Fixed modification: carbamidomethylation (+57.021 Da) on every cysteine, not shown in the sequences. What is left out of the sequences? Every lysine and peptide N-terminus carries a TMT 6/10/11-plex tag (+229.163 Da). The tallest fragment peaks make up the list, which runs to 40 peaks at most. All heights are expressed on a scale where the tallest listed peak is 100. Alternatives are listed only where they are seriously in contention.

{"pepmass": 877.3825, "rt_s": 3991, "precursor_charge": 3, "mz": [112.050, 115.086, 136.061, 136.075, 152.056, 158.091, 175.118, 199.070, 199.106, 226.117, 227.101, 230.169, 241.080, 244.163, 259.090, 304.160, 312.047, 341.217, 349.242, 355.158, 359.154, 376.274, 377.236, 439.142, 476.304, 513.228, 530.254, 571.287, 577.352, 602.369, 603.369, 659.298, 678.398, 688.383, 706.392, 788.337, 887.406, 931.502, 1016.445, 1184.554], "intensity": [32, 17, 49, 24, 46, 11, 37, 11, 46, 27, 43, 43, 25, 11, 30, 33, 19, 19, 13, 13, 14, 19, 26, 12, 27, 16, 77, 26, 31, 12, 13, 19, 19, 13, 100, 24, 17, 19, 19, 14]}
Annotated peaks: 175.12 y1+ +R | 304.16 y2+ +E | 530.25 y4+ +PE | 659.30 y5+ +E | 788.34 y6+ +E | 887.41 y7+ +V | 1016.45 y8+ +E | 377.24 b1+ +F | 476.30 b2+ +V | 577.35 b3+ +T | 706.39 b4+ +E | 931.50 b6+ +PQ | 158.09 y1-NH3+ | 513.23 y4-NH3+ | 688.38 b4-H2O+ | 349.24 a1+ | 678.40 a4+ | 199.11 EP-CO internal | 226.12 PQ internal | 227.10 EP internal | 241.08 EE-H2O internal | 259.09 EE internal | 355.16 EPQ internal | 230.17 intact tag
Candidate: FVTEPQEES(+79.97)EEEVEEPEER
Conf.: 99%
Modified residues: phosphorylation on S9
Elemental formula: C105[13C]4H166N24[15N]O48P
Error: +3.7 ppm
Backbone bonds with an ion: 12 of 18
Protein: Ras GTPase-activating protein-binding protein 1 (G3BP1, Q13283)
Protein positions: 141-159
Species: Homo sapiens
Precursor neutral mass: 2629.126 Da
Specificity: one end was not made by the enzyme

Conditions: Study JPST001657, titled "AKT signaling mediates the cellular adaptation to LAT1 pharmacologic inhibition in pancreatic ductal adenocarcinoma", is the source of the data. Sample species: Homo sapiens. For digestion, trypsin was used. Measurements were performed with Q Exactive as the instrument.